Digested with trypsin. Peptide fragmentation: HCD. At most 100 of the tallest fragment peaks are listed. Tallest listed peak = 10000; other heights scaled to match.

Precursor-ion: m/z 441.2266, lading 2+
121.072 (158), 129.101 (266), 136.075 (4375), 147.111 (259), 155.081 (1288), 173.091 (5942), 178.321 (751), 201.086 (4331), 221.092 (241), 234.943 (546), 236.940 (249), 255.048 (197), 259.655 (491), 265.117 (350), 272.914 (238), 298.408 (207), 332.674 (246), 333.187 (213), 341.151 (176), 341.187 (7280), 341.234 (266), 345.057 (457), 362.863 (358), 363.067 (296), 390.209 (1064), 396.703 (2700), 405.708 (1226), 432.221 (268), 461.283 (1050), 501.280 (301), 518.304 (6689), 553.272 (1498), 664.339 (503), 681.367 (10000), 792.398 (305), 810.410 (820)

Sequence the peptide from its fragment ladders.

A neutral mass of 880.439 Da follows from the precursor at m/z 441.2266 with charge 2+.

y series, C-terminal end first, starting from the mass of water plus a proton (19.018):
y1 147.111: +128.093 = K
y(n) 461.283: +314.172 = a gap (could be K + W, in either order)
y(n) 518.304: +57.021 = G
y(n) 681.367: +163.063 = Y
y(n) 810.410: +129.043 = E
Difference between MH+ and the last y ion: 71.04 = A

These steps get as far as AEYG<314.172>K, leaving the gaps open.

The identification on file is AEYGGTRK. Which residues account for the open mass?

GTR weighs 314.170, for the gap of 314.172.
The whole peptide comes to 880.440 Da, against 880.439 measured.

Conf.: 99%
Peak annotations: y1-H2O 129.101, imm. Y 136.075, y1 147.111, a2 173.091, b2 201.086, int(YG) 221.092, y5++ 259.655, y6-NH3++ 332.674, y6++ 341.187, y7-H2O++ 396.703, y7++ 405.708, p-H2O++ 432.221, y4 461.283, y5-NH3 501.280, y5 518.304, y6-NH3 664.339, y6 681.367, y7-H2O 792.398, y7 810.410